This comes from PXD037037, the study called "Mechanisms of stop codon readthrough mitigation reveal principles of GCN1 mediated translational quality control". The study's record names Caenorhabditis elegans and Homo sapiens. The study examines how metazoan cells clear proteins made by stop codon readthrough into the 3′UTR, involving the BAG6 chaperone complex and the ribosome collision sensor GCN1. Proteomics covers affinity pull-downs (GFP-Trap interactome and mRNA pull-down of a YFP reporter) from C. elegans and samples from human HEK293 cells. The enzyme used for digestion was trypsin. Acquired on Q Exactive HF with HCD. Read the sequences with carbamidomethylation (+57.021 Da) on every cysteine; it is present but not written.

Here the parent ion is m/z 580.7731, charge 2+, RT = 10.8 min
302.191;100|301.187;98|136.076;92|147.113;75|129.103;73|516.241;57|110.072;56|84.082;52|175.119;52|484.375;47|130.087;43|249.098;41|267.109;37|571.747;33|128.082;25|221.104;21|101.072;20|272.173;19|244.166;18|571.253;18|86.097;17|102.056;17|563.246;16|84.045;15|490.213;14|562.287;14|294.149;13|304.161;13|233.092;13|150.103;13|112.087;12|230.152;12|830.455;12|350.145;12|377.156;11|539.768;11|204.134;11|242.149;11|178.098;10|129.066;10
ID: EHQNSLSAM[+15.9949]K (confidence 0.90)
Formula: C46H77N15O18S
Calculated mass: 1159.5292 Da
Error: +2.1 ppm
Cleavages seen: 4 of 9
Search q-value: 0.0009
Source protein: Dynein heavy chain, cytoplasmic (dhc-1, Q19020)
Taxon: Caenorhabditis elegans
Peak assignments: [(147.113, "y1"), (294.149, "y2"), (516.241, "y9++"), (267.109, "b2"), (129.103, "y1-H2O"), (130.087, "y1-NH3"), (230.152, "y2-CH4SO"), (301.187, "y3-CH4SO"), (249.098, "b2-H2O"), (377.156, "b3-H2O"), (102.056, "a1"), (84.045, "E-H2O immonium"), (84.082, "K-NH3 immonium"), (86.097, "L/I immonium"), (101.072, "Q immonium"), (110.072, "H immonium")]